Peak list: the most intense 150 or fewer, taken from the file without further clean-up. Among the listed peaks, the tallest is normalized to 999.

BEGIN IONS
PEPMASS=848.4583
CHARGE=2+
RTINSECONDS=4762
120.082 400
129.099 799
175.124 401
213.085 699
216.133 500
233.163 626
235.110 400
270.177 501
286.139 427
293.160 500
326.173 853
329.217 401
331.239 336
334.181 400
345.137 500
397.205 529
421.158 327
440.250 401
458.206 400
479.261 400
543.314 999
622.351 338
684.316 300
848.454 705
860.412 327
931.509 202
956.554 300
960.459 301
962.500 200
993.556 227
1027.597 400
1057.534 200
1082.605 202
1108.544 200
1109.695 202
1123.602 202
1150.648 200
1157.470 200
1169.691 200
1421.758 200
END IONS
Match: SKIFFIAWC(cam)PDIAK
Match probability: 0.90
Runners-up: -
Modified residues: carbamidomethylation on C9
Formula: C82H122N18O19S
Monoisotopic mass: 1694.8854 Da
Matched intensity: 36%
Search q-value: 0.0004
Neutral mass: 1694.902 Da
Order not fixed by the main ion series: S1-K2, F4-I6, A7-W8, P10-D11, I12-K14
Peak annotations:
- y5, 543.314
- int(PDI), 326.173
- p++, 848.454
- int(PDIA), 397.205
- b2, 216.133
- b3, 329.217
- imm. F, 120.082
- int(FFIA), 479.261
- y3, 331.239
- y8, 960.459
- b8, 993.556

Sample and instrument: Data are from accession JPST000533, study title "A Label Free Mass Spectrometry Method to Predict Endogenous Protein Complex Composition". This one is from Arabidopsis thaliana. Proteins were proteolysed with trypsin.